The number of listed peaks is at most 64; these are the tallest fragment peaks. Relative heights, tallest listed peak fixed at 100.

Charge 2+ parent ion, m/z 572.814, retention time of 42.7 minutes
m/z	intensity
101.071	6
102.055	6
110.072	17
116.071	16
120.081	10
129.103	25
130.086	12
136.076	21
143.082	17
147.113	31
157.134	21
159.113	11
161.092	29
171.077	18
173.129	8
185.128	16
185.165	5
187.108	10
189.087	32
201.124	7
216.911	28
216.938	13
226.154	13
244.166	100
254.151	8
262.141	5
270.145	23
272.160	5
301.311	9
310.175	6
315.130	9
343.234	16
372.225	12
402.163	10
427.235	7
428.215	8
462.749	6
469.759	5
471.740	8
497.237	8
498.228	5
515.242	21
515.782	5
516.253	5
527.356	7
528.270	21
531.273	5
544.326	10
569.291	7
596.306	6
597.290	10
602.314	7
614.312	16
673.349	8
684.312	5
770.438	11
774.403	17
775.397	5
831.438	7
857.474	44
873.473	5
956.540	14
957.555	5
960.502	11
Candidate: ALSVTAATGEPK
Certainty: very high, 99%
Modified residues: none
Chemical formula: C49H85N13O18
Calculated mass: 1143.6136 Da
Backbone bonds with an ion: 8 of 11
Protein's organism: Mus musculus
Precursor neutral mass: 1143.613 Da
Order not shown by the fragments: A1-L2, T8-E10
Peaks accounted for: 102.055: immonium E, 129.103: y1-H2O, 130.086: y1-NH3, 147.113: y1, 157.134: a2, 185.128: b2, 226.154: y2-H2O, 244.166: y2, 254.151: b3-H2O, 272.160: b3, 531.273: y5, 602.314: y6, 673.349: y7, 774.403: y8, 873.473: y9, 960.502: y10

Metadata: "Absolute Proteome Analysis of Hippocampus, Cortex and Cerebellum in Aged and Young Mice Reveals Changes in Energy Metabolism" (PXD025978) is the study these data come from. The biological material was derived from Mus musculus. Digest: trypsin. Spectra were acquired by HCD fragmentation; the instrument was Q Exactive HF.